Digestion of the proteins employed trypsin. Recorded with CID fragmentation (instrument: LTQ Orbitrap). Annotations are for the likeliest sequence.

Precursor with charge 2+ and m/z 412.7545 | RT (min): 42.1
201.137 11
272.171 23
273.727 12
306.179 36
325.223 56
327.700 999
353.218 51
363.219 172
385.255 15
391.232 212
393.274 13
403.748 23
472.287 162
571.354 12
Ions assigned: 272.17 (y2); 385.26 (y3); 403.75 (parent-H2O++)
Assignment: LTPAGLPR (prob. 45%) or ITPAGIPR (prob. 45%)
Neutral mass: 823.494 Da